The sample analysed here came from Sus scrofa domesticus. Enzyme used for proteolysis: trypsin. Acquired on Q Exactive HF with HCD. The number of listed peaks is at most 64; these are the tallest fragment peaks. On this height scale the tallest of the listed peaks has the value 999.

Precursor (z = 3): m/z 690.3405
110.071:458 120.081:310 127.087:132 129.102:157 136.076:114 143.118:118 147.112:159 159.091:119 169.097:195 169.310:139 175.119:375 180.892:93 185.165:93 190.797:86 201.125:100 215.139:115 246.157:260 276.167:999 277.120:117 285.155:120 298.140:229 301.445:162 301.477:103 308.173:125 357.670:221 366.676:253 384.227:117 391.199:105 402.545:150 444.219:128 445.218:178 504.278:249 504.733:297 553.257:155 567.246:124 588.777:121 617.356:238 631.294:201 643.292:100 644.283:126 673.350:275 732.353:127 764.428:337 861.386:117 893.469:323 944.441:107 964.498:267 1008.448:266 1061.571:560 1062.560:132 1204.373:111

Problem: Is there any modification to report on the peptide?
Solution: No reportable modification.

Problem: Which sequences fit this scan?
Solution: GLHEGHTFEPAEFIIDTR
Match confidence: 99%

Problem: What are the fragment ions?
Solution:
y2 276.167
y9 1061.571
immonium H 110.071
y1 175.119
y6 764.428
y7 893.469
immonium F 120.081
b9^2 504.733
y8 964.498
b9 1008.448
b7^2 366.676
y4 504.278
y5 617.356
int EPA 298.140
b7-H2O^2 357.670
b6 631.294
int PA 169.097
b10^2 553.257
b7 732.353
b12-H2O^2 644.283
b3 308.173
b11^2 588.777
a2 143.118
b8-H2O 861.386
int FE 277.120
y3 391.199

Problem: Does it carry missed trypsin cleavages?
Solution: None present.

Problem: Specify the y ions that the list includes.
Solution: y1, y2, y3, y4, y5, y6, y7, y8 and y9.